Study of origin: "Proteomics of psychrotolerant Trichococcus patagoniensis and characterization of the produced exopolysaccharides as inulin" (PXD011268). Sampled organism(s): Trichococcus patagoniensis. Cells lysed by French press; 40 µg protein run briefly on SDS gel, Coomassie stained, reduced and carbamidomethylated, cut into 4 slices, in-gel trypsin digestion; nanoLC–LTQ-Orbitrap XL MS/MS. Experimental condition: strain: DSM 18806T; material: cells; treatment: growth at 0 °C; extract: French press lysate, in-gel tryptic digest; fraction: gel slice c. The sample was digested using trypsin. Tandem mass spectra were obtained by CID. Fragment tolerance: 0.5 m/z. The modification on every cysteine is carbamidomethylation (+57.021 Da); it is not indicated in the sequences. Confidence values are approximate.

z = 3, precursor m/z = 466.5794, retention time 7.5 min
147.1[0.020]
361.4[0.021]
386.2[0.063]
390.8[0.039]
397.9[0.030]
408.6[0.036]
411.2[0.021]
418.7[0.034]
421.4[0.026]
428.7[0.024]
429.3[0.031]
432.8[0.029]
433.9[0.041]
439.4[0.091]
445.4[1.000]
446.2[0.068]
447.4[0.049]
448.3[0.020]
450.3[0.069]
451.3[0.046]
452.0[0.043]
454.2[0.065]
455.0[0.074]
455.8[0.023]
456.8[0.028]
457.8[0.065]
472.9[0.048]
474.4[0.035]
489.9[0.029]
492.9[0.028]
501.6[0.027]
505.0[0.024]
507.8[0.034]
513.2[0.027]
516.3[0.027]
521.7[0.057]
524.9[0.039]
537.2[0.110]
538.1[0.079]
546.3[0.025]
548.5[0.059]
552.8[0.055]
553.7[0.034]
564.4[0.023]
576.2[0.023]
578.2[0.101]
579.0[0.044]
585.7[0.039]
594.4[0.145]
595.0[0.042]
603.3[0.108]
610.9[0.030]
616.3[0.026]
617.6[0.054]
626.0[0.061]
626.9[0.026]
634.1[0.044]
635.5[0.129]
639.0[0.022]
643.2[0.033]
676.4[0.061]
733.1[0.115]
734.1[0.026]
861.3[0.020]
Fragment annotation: 147.1 y1, 537.2 y5, 578.2 y10++, 513.2 b4, 676.4 b5, 733.1 b6, 861.3 b7, 734.1 b6 isotope
Best match: IERNYGKGSVM(ox)K
Probability: 99%
Modifications: oxidation on M11; Theoretical neutral mass: 1396.7133 Da; Precursor mass error: +2.2 ppm; Intensity explained: 12%; Backbone bonds with an ion: 6 of 11; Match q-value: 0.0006; Protein match: Protein RecA (recA, A0A2T5ILH1); Taxon: Trichococcus patagoniensis; Observed mass: 1396.716 Da; Order taken from the database: I1-E2, R3-N4, G8-M11